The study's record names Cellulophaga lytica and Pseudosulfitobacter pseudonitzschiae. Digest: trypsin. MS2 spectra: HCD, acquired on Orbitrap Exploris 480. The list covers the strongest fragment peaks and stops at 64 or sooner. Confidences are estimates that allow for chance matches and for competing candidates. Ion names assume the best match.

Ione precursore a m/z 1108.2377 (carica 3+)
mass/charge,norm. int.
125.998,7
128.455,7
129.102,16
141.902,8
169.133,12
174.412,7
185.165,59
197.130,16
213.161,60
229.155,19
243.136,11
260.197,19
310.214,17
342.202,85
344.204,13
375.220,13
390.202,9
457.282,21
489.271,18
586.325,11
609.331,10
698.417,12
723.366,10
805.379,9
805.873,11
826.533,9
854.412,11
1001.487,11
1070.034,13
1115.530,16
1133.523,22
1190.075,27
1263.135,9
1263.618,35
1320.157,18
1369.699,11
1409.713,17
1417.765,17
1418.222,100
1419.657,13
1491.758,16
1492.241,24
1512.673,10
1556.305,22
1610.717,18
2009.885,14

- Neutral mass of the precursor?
  From (m/z − 1.00728) × 3 we get 3321.691 Da.

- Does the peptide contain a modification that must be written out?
  Negative.

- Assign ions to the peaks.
    260.197 y(2) +LK
  375.220 y(3) +D
  609.331 y(5) +YA
  723.366 y(6) +N
  854.412 y(7) +M
  1001.487 y(8) +F
  1115.530 y(9) +N
  1512.673 y(12) +SFY
  805.379 y(13)++ +P
  1263.135 y(22)++
  213.161 b(2) +VL
  342.202 b(3) +E
  489.271 b(4) +F
  586.325 b(5) +P
  129.102 y(1)-H2O
  185.165 a(2)
  310.214 int(PVL)
  390.202 int(LEF)
  457.282 int(FPVL)

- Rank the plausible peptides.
  - VLEFPVLFLGAKPSNTPSFYNFMNYADLK (confident, 99%)

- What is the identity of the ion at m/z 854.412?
  That's y(7) at m/z 854.412, in other words the last 7 residues (MNYADLK), charge 1+.

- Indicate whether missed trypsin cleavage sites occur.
  Missed sites: 0.